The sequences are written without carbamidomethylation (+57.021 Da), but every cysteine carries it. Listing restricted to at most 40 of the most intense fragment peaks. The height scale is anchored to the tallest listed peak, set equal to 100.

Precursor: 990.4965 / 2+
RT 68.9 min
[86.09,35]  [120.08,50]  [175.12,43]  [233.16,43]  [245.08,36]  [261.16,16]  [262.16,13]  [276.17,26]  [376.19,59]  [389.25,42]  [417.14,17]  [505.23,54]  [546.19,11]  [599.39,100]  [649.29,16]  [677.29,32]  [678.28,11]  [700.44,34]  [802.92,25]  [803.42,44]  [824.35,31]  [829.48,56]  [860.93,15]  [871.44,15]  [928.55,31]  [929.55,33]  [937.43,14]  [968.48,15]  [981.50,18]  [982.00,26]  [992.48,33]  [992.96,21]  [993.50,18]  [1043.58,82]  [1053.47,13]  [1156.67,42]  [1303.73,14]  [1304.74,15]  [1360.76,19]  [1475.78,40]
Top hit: FLDEN[Deamidated]GFLDVETPILTR
Estimated probability: 99%
Elemental formula: C90H138N20O30 | Mass error: -5.2 ppm | Intensity explained: 81% | Bond coverage: 14 of 16 | Protein: Aspartate--tRNA(Asp/Asn) ligase (aspS, A0ABR6VB90) | Protein positions: 154-170 | Order not fixed by the main ion series: F1-L2, P13-I14
Ion assignments: [(599.39, "y5"), (1043.58, "y9"), (376.19, "b3"), (829.48, "y7"), (505.23, "b4"), (120.08, "imm F"), (803.42, "y14^2 isotope"), (233.16, "a2"), (175.12, "y1"), (1156.67, "y10"), (389.25, "y3"), (1475.78, "y13"), (86.09, "imm L/I"), (700.44, "y6"), (929.55, "y8 isotope"), (677.29, "b6"), (824.35, "b7"), (928.55, "y8"), (982.00, "precursor-17^2"), (276.17, "y2"), (802.92, "y14^2"), (1360.76, "y12"), (981.50, "precursor-18^2"), (261.16, "b2"), (1304.74, "y11 isotope"), (937.43, "b8"), (1303.73, "y11")]

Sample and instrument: Origin (species): Pseudomonas taiwanensis. Experimental condition: strain: VLB120; material: cells. Digestion: trypsin. Instrument for these spectra: 6550 iFunnel Q-TOF LC/MS.